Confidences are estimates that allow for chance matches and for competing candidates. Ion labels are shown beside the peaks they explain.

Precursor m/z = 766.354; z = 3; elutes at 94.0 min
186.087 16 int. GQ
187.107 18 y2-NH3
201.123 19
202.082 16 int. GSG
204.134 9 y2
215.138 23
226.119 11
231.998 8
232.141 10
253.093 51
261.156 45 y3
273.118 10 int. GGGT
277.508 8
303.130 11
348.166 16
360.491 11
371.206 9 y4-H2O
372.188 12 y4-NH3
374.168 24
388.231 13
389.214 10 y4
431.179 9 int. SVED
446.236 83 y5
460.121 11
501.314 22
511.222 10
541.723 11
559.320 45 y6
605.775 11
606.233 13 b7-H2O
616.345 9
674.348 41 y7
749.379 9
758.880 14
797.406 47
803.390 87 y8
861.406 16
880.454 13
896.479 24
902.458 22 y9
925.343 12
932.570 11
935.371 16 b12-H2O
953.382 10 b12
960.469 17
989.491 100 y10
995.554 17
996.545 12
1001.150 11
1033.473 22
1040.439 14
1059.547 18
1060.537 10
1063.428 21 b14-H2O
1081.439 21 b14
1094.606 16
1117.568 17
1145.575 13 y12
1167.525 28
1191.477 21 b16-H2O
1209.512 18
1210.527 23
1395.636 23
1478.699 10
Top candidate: AGYGSGMGGGTGAGAGVSVEDIGQGGK
Chance of being right: 99%
Modifications: none
Calculated mass: 2296.0390 Da
Matched intensity: 49%
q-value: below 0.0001
Source protein: Peptidoglycan-associated lipoprotein (pal, Q8KEP8)
Position in protein: 33-59
Protein's organism: Chlorobaculum tepidum
Neutral mass: 2296.040 Da
Order not fixed by the main ion series: A1-G12, A13-G14, G16-V17, G26-K27

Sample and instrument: Biological source: Chlorobaculum tepidum TLS. Sample conditions: material: whole cell lysate; time: 20 hours post incubation. Digestion: trypsin. Peptides were fragmented with HCD.